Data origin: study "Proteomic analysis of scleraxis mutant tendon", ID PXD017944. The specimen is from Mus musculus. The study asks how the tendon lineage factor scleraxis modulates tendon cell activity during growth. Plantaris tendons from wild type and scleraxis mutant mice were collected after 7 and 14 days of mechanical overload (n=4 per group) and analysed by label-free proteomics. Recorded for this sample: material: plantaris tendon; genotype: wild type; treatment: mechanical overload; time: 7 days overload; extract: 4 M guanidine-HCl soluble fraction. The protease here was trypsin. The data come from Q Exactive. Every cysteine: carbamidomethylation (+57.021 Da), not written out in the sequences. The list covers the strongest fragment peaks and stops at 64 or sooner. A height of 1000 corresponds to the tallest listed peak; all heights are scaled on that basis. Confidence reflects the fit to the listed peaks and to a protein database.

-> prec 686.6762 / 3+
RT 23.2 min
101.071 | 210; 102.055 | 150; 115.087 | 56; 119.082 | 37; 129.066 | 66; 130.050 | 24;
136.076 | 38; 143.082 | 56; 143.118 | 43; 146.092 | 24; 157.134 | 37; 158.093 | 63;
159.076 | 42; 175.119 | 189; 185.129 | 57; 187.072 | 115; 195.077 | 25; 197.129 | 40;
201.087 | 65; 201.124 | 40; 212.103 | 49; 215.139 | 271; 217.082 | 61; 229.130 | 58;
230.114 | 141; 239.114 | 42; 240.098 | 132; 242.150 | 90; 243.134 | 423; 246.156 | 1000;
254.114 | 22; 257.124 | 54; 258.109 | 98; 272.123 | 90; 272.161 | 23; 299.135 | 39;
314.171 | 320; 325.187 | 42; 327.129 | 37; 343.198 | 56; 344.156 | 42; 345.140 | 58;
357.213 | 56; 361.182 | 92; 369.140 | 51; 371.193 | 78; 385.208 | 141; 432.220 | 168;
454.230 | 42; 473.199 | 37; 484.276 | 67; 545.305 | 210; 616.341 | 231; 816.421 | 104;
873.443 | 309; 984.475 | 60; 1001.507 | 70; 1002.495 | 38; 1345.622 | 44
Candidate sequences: {"LEAAVTQSEQQGEAALADAR": "99%"}
Chemical formula: C84H140N26O34 | Monoisotopic mass: 2057.0025 Da | Mass error: +2.1 ppm | Cleavages seen: 13 of 19 | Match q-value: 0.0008
Assigned peaks:
101.071 | 210 (Q immonium); 102.055 | 150 (E immonium); 115.087 | 56 (AA-CO internal); 119.082 | 37 (?); 129.066 | 66 (?); 130.050 | 24 (?);
136.076 | 38 (?); 143.082 | 56 (AA internal); 143.118 | 43 (?); 146.092 | 24 (?); 157.134 | 37 (AL-CO internal); 158.093 | 63 (y1-NH3);
159.076 | 42 (GE-CO internal); 175.119 | 189 (y1); 185.129 | 57 (AL internal); 187.072 | 115 (GE internal); 195.077 | 25 (?); 197.129 | 40 (?);
201.087 | 65 (EA internal); 201.124 | 40 (VT internal); 212.103 | 49 (TQ-H2O internal); 215.139 | 271 (a2); 217.082 | 61 (SE internal); 229.130 | 58 (y2-NH3);
230.114 | 141 (TQ internal); 239.114 | 42 (?); 240.098 | 132 (EQ-H2O internal); 242.150 | 90 (AAV internal); 243.134 | 423 (b2); 246.156 | 1000 (y2);
254.114 | 22 (EAA-H2O internal); 257.124 | 54 (QQ internal); 258.109 | 98 (EQ internal); 272.123 | 90 (EAA internal); 272.161 | 23 (AVT internal); 299.135 | 39 (?);
314.171 | 320 (b3); 325.187 | 42 (?); 327.129 | 37 (QSE-H2O internal); 343.198 | 56 (AAVT internal); 344.156 | 42 (y3-NH3); 345.140 | 58 (QSE internal);
357.213 | 56 (a4); 361.182 | 92 (y3); 369.140 | 51 (?); 371.193 | 78 (EAAV internal); 385.208 | 141 (b4); 432.220 | 168 (y4);
454.230 | 42 (?); 473.199 | 37 (QSEQ internal); 484.276 | 67 (b5); 545.305 | 210 (y5); 616.341 | 231 (y6); 816.421 | 104 (y8);
873.443 | 309 (y9); 984.475 | 60 (y10-NH3); 1001.507 | 70 (y10); 1002.495 | 38 (?); 1345.622 | 44 (?)